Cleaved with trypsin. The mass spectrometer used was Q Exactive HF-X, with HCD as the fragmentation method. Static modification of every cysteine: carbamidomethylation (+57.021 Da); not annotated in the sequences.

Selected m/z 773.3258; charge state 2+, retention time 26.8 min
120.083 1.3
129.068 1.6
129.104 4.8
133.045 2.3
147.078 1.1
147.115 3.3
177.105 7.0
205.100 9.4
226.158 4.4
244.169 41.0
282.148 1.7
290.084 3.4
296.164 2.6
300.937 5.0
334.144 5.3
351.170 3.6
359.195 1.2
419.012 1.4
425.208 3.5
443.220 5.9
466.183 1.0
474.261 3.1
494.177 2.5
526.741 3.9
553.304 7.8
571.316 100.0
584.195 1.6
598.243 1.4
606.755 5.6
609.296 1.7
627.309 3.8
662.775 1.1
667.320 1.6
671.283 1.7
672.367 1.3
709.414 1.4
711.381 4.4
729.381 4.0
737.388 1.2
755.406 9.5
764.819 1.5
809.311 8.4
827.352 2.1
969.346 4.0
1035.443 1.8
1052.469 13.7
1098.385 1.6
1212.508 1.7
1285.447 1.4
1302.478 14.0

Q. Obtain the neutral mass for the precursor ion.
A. Evaluating 2 × (m/z − 1.00728) gives 1544.637 Da.

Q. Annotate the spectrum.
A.
244.169,y2
1302.478,b11
1052.469,y9
205.100,b2
177.105,a2
606.755,y10²⁺
334.144,b3
129.104,y1-H2O
226.158,y2-H2O
526.741,y9²⁺
147.115,y1
494.177,b4
133.045,immonium C(cam)
827.352,y7
1035.443,y9-NH3
671.283,y11²⁺
1212.508,y10
667.320,y6
764.819,precursor-NH3²⁺
598.243,y10-NH3²⁺
1285.447,b11-NH3
120.083,immonium F
359.195,y3
466.183,a4

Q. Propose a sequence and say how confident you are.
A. GFECPQCGNHDPK [99%]

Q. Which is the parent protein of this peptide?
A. Anaerobic ribonucleoside-triphosphate reductase (nrdD, A0AAW8RA75, Carnobacterium divergens), residues 682 to 694; number of other genes with the same peptide: 2.